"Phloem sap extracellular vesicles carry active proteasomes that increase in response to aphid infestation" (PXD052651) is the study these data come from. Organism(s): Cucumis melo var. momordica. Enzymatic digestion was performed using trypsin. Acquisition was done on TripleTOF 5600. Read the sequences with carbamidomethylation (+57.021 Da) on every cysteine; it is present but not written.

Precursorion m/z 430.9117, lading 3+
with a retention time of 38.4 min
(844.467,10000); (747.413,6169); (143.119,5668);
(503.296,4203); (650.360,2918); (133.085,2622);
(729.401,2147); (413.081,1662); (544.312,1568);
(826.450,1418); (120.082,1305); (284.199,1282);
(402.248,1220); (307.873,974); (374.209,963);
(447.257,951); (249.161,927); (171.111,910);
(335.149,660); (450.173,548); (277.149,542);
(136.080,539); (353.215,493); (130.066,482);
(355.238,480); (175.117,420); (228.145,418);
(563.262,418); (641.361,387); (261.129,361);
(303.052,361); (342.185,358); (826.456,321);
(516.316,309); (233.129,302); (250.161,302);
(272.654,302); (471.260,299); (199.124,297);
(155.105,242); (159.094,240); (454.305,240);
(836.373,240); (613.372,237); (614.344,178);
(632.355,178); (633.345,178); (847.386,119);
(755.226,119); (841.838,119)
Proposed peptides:
1. GLIYPPFTNIR - 99%
Molecular formula: C62H95N15O15; Monoisotopic mass: 1289.7132 Da; Mass error: +0.0 ppm; Cleavages seen: 8 of 10; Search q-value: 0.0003; Neutral mass: 1289.713 Da; Residues whose order the peaks leave open: G1-L2, N9-I10
Annotation:
120.08  imm F
143.12  a2
171.11  b2
175.12  y1
284.20  b3
374.21  y6^2+
402.25  y3
447.26  b4
471.26  IYPP internal
503.30  y4
516.32  a5
544.31  b5
613.37  a6
632.36  y5-H2O
633.35  y5-NH3
641.36  b6
650.36  y5
729.40  y6-H2O
747.41  y6
826.46  y7-H2O
844.47  y7